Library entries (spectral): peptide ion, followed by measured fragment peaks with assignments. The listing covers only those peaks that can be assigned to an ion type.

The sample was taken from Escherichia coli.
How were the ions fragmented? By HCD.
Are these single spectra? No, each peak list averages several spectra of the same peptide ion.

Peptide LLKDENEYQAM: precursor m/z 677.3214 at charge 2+
> {101.071, 35} (imm. Q)
> {102.055, 10} (imm. E)
> {104.053, 18} (imm. M)
> {136.076, 100} (imm. Y)
> {150.058, 85} (y1)
> {199.180, 36} (a2)
> {221.095, 48} (y2)
> {227.175, 15} (b2)
> {331.143, 13} (y3-18)
> {349.154, 5} (y3)
> {488.160, 6} (int DENE)
> {713.383, 6} (b6)
> {814.423, 54} (a7)
> {825.401, 5} (b7-17)
> {842.426, 28} (b7)
> {1005.489, 12} (b8)
> {1133.547, 7} (b9)
Certainty: confident, 99%

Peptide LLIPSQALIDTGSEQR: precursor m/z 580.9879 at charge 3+
> {101.071, 27} (imm. Q)
> {102.055, 15} (imm. E)
> {112.087, 12} (imm. R-17)
> {158.092, 20} (y1-17)
> {175.119, 100} (y1)
> {199.181, 88} (a2)
> {227.176, 76} (b2)
> {269.126, 10} (int SQA-18)
> {286.150, 14} (y2-17)
> {287.135, 14} (int SQA)
> {295.140, 28} (int PSQ-18)
> {303.178, 31} (y2)
> {313.151, 40} (int PSQ)
> {384.188, 60} (int PSQA)
> {519.253, 14} (y4)
> {576.275, 47} (y5)
> {677.322, 70} (y6)
> {774.339, 19} (y7-18)
> {792.347, 83} (y7)
> {905.433, 37} (y8)
> {1018.522, 17} (y9)
> {1089.556, 16} (y10)
Certainty: confident, 99%

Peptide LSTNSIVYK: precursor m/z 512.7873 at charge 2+
> {72.081, 11} (imm. V)
> {74.060, 10} (imm. T)
> {84.081, 16} (imm. K-17)
> {86.097, 100} (imm. L/I)
> {87.055, 5} (imm. N)
> {129.102, 16} (y1-18)
> {130.086, 9} (y1-17)
> {136.076, 12} (imm. Y)
> {147.113, 15} (y1)
> {173.128, 14} (a2)
> {183.113, 4} (b2-18)
> {201.123, 21} (b2)
> {202.082, 8} (int NS)
> {216.098, 4} (int TN)
> {297.154, 2} (int NSI-18)
> {310.176, 11} (y2)
> {315.166, 3} (int NSI)
> {390.162, 2} (int STNS)
> {398.203, 2} (b4-18)
> {409.245, 6} (y3)
> {485.236, 2} (b5-18)
> {609.361, 2} (y5)
> {824.453, 2} (y7)
Certainty: confident, 99%

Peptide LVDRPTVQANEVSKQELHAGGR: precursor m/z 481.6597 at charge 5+
> {175.119, 77} (y1)
> {185.165, 99} (a2)
> {213.160, 21} (b2)
> {249.133, 29} (y5^2)
> {289.161, 48} (y3)
> {360.199, 100} (y4)
> {425.219, 16} (y8-18^2)
> {425.715, 16} (y8-17^2)
> {470.236, 32} (int DRPT)
> {497.258, 59} (y5)
> {498.267, 29} (y9^2)
> {541.788, 61} (y10^2)
> {591.322, 32} (y11^2)
> {610.341, 28} (y6)
> {646.835, 16} (y12-18^2)
> {712.865, 20} (y13^2)
> {739.384, 40} (y7)
> {748.384, 17} (y14^2)
> {764.403, 38} (y21^3)
> {867.447, 41} (y8)
> {1082.564, 20} (y10)
Certainty: confident, 99%